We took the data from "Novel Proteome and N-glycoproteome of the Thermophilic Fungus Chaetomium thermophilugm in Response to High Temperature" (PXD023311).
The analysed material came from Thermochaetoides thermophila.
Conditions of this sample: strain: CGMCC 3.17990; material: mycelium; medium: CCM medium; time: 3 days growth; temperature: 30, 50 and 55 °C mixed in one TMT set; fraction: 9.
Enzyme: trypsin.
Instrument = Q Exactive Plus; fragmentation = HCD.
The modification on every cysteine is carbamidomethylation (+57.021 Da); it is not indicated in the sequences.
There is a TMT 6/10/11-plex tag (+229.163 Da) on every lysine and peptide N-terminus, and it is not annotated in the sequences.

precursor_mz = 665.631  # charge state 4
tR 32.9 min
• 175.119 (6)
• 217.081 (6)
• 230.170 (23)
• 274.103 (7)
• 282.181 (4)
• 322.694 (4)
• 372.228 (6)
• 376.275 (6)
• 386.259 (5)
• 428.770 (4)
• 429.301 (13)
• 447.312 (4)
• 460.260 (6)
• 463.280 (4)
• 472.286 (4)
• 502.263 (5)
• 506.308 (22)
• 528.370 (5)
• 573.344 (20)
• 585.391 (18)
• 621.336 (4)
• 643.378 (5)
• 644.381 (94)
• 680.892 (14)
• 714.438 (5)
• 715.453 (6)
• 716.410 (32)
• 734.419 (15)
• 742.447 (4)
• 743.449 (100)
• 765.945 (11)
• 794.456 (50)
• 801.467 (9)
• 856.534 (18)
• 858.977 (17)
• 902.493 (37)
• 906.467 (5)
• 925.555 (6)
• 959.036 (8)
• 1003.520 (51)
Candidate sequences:
  ETLAVLSEGVAKPGDIDALFR	99%
PTMs: only the fixed ones; Formula: C114[13C]8H201N27[15N]2O36; Explained intensity: 90%; Cleavages seen: 16 of 20; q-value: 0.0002; Protein match: 3-hydroxyacyl-CoA dehydrogenase-like protein (CTHT_0034930, G0S6H4); Residues the ladder does not order: E1-T2, G14-D15, A18-F20
Assigned peaks:
m/z 175.119: y1
m/z 217.081: internal SE
m/z 230.170: tag ion
m/z 274.103: internal SEG
m/z 429.301: internal AK
m/z 460.260: b2
m/z 502.263: y9(2+)
m/z 506.308: y4
m/z 528.370: internal VAK
m/z 573.344: b3
m/z 585.391: internal GVAK
m/z 621.336: y5
m/z 644.381: b4
m/z 680.892: y10(2+)
m/z 715.453: a5
m/z 716.410: y11(2+)
m/z 734.419: y6
m/z 743.449: b5
m/z 765.945: y12(2+)
m/z 794.456: y13(2+)
m/z 856.534: b6
m/z 858.977: y14(2+)
m/z 902.493: y15(2+)
m/z 906.467: y8
m/z 925.555: b7-H2O
m/z 959.036: y16(2+)
m/z 1003.520: y9